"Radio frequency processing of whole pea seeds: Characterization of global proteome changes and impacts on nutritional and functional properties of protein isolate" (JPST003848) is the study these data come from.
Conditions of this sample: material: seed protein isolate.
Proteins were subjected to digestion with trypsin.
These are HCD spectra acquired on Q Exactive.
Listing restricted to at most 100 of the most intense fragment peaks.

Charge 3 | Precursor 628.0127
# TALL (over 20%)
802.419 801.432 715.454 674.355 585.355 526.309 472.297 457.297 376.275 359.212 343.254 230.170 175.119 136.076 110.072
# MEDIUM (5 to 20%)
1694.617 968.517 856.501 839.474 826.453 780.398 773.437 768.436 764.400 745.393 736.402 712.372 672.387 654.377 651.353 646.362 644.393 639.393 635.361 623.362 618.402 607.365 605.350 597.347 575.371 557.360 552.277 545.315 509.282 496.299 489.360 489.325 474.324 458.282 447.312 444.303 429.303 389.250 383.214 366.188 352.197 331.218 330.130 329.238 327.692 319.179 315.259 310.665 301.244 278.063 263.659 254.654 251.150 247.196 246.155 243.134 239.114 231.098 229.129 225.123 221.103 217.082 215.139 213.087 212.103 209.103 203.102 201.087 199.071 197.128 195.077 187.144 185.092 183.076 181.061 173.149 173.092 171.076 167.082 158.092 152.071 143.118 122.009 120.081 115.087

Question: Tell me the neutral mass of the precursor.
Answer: 1881.016 Da, the result of (m/z minus 1.00728) times 3.

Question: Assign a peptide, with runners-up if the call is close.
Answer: (tmt)-LNQSEIEAEIHTLR (confident, 99%)

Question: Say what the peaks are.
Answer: H immonium = 110.07, y1-NH3 = 158.09, y1 = 175.12, tag ion = 230.17, y4-H2O++ = 254.65, y4++ = 263.66, a1 = 315.26, int EAE = 330.13, b1 = 343.25, int IHT = 352.20, y3 = 389.25, a2 = 429.30, b2 = 457.30, y4-NH3 = 509.28, y4 = 526.31, a3 = 557.36, b3 = 585.36, y5 = 639.39, a4 = 644.39, b4-H2O = 654.38, b4 = 672.39, y6 = 768.44, a5 = 773.44, b5 = 801.43, y7 = 839.47, y8 = 968.52